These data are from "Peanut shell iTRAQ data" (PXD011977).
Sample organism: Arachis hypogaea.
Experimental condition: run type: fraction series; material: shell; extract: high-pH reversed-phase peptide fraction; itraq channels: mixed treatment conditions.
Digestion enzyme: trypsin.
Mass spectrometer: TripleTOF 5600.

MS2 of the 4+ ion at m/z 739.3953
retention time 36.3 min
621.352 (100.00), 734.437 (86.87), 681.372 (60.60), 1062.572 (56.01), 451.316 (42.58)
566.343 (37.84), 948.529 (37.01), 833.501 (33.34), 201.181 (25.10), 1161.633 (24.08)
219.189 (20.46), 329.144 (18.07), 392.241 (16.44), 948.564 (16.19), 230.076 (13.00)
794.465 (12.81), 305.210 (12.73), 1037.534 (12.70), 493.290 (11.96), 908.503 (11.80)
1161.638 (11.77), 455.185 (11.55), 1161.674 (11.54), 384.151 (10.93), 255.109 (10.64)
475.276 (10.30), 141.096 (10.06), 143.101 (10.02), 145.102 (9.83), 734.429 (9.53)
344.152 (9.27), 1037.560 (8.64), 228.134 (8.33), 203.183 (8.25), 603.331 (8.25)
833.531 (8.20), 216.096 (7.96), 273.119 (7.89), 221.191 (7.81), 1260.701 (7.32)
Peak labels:
451.316,y1+
566.343,y2+
681.372,y3+
908.503,y5+
1037.534,y6+
392.241,b1+
493.290,b2+
621.352,b3+
734.437,b4+
833.501,b5+
948.529,b6+
1062.572,b7+
1161.638,b8+
1260.701,b9+
475.276,b2-H2O+
603.331,b3-H2O+
216.096,int SQ
228.134,int VQ
230.076,int DN
255.109,int QGS-H2O
273.119,int QGS
329.144,int VDN
305.210,tag ion
Rank 1: [+304.2054]-STQIVDNVVQGSQASVENIDDK[+304.2054], probability 99%
Modified residues: an iTRAQ 8-plex tag on the N-terminus and an iTRAQ 8-plex tag on K22 | Calculated mass: 2953.5454 Da | Share of listed intensity explained: 74% | Observed mass: 2953.552 Da